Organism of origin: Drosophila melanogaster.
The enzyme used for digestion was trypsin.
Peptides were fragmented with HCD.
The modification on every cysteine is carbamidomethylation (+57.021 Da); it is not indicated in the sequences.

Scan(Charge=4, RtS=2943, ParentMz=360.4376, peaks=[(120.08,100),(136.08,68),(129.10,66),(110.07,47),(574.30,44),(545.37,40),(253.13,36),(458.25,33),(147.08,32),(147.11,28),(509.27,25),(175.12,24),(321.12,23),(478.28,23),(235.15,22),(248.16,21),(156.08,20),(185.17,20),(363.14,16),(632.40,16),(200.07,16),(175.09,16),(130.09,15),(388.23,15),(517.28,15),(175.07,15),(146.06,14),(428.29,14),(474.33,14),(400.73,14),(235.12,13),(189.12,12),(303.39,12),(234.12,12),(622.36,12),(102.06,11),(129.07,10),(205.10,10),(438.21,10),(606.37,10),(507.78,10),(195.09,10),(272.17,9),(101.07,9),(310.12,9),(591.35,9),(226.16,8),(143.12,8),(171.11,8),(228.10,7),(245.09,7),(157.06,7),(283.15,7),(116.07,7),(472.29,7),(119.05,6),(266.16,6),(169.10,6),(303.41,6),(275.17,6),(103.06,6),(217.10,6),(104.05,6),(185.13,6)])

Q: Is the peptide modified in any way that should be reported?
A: No, none.

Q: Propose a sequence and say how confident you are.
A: NFYVDGHKPKPH (secure)

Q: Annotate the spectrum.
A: 110.07 = imm H, 120.08 = imm F, 136.08 = imm Y, 156.08 = y1, 234.12 = a2, 235.12 = y2-H2O, 245.09 = b2-NH3, 253.13 = y2, 310.12 = int. DGH, 400.73 = y7++, 438.21 = int. DGHK, 458.25 = y8++, 478.28 = y4, 507.78 = y9++, 606.37 = y5

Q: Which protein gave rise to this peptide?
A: Adrenodoxin-like protein 1, mitochondrial (Fdx1, P37193), residues 161 to 172; it is shared, with other genes numbering 1.